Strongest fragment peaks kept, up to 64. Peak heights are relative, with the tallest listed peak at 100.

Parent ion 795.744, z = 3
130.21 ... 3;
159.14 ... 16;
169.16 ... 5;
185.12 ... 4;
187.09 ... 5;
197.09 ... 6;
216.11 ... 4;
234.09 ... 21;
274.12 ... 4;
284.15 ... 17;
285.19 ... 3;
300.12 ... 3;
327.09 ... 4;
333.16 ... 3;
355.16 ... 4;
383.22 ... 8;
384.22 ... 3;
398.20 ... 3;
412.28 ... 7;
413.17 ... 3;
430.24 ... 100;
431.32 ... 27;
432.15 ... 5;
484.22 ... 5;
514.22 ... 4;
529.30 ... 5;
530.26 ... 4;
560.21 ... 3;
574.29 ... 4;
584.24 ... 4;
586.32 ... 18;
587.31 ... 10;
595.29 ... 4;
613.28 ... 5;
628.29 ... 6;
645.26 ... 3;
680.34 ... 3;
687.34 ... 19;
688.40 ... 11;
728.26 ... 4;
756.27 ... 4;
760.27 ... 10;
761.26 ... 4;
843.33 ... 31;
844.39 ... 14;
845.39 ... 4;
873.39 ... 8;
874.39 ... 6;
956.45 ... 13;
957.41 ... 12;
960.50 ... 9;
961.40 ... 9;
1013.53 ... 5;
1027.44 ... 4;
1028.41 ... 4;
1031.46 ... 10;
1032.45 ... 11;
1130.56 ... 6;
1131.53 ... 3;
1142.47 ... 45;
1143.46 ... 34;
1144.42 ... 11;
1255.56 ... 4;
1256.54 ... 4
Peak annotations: immonium W at 159.14 | b2 at 185.12 | y2 at 234.09 | b3 at 284.15 | y3 at 333.16 | a4 at 355.16 | b4 at 383.22 | y4-H2O at 412.28 | y4 at 430.24 | y4 M+1 at 431.32 | b5 at 484.22 | y5 at 529.30 | y6 at 586.32 | b6-H2O at 595.29 | b6 at 613.28 | b12(2+) at 628.29 | y7 at 687.34 | b7 at 728.26 | b8 at 843.33 | b8 M+1 at 844.39 | y8 at 873.39 | b9 at 956.45 | y9 at 960.50 | y10-H2O at 1013.53 | b10 at 1027.44 | y10 at 1031.46 | y11 at 1130.56 | y11 M+1 at 1131.53 | b11 at 1142.47 | b11 M+1 at 1143.46 | b12 at 1255.56 | b12 M+1 at 1256.54
Suggested sequence: SPVVTEDDIADIVASWTGVPVSK, near certain, 99%
Mods: none
Monoisotopic mass: 2384.2111 Da
Intensity explained: 72%
Backbone bonds with an ion: 20 of 22
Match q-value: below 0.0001
Protein: ATPase AAA-2 (Tery_3380, Q10Z43)
Protein's organism: Trichodesmium erythraeum
Residues the ladder does not order: S1-P2, S22-K23

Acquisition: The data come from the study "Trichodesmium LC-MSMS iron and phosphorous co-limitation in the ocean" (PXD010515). This sample is of Trichodesmium erythraeum IMS101 origin. Conditions of this sample: strain: IMS101. The digesting enzyme was trypsin. Instrument for these spectra: Orbitrap Fusion. MS2 resolution: low (0.5 m/z tolerance).